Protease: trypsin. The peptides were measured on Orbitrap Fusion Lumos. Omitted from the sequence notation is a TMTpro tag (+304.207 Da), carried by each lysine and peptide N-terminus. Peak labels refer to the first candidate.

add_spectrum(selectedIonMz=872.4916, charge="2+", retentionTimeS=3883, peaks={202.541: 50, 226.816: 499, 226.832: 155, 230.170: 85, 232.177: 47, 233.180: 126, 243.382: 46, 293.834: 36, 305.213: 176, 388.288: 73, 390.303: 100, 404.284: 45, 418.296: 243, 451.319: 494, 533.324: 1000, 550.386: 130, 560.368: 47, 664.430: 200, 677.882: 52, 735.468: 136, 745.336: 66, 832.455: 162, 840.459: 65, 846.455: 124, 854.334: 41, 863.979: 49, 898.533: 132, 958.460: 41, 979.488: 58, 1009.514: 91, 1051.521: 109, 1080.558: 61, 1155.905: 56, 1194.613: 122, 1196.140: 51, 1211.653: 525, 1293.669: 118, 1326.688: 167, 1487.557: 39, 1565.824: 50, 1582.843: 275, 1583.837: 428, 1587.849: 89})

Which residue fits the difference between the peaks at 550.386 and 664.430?
They sit 114.044 apart, and that matches asparagine (N) (residue mass 114.043).

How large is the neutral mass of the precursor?
It comes to 1742.969 Da, via (m/z − 1.00728) × 2.

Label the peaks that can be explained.
y1+ +K 451.319; y2+ +V 550.386; y3+ +N 664.430; y4+ +A 735.468; y5+ +Y 898.533; y8+ +PSE 1211.653; y9+ +D 1326.688; b1+ +L 418.296; b2+ +D 533.324; b5+ +PSE 846.455; b6+ +Y 1009.514; b7+ +A 1080.558; b8+ +N 1194.613; b9+ +V 1293.669; a1+ 390.303; prec-NH3++ 863.979; tag ion 305.213

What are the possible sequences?
LDPSEYANVK [0.99]

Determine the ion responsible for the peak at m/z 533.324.
For m/z 533.324, the assignment is b2+: the first 2 residues (LD), charge 1+.